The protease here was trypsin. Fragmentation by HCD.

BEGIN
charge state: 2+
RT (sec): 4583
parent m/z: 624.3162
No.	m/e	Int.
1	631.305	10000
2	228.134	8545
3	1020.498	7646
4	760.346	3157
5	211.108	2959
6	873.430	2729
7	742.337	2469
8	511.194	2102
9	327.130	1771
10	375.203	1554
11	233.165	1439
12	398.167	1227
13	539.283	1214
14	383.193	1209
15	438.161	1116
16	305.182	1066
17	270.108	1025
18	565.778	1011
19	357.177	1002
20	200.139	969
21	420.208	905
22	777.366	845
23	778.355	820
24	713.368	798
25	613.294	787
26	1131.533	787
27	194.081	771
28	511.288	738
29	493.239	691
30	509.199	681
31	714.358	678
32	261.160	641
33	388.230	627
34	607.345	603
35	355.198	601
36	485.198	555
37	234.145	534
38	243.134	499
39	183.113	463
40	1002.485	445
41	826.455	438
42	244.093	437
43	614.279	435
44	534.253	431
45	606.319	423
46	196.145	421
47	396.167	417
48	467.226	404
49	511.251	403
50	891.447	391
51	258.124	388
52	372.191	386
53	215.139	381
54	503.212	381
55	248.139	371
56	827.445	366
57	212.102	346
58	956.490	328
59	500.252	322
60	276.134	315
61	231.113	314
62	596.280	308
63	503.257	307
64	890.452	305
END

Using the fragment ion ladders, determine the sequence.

Since the precursor at m/z 624.3162 has charge 2+, its neutral mass is 1246.618 Da.

Reading from the C-terminal end, the y series starts at water plus a proton (19.018):
y2 234.145: +215.127 = a mass that would fit K + S
y3 305.182: +71.037 = A
y4 420.208: +115.026 = D
y5 534.253: +114.045 = N
y6 631.305: +97.052 = P
y7 760.346: +129.041 = E
y8 873.430: +113.084 = L/I
y9 1020.498: +147.068 = F
How far from the last y ion to MH+? 227.13 = a mass that would fit A + R, or L/I + N, or Q + V

b ions, from the N-terminus, starting at a proton (1.007):
b2 228.134: +227.127 = a mass that would fit A + R, or L/I + N, or Q + V
b3 375.203: +147.069 = F

Sequence with mass gaps: <gap 227.127>FLEPNDA<gap 215.127>. Mass does not tell L from I, so L stands for either.

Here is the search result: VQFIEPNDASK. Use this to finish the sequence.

227.127 = VQ (calculated 227.127)
215.127 = SK (calculated 215.127)
The whole peptide comes to 1246.619 Da, against 1246.618 measured.

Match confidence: high
Marked peaks:
mz,ion
200.139,a2
211.108,b2-NH3
212.102,int(PN)
215.139,int(IE-CO)
228.134,b2
233.165,int(FI-CO)
234.145,y2
243.134,int(IE)
248.139,int(QF-CO)
261.160,int(FI)
276.134,int(QF)
305.182,y3
327.130,int(PND)
375.203,b3
398.167,int(PNDA)
420.208,y4
485.198,int(PNDAS)
534.253,y5
565.778,y10-H2O++
613.294,y6-H2O
614.279,y6-NH3
631.305,y6
742.337,y7-H2O
760.346,y7
873.430,y8
1002.485,y9-H2O
1020.498,y9
1131.533,y10-NH3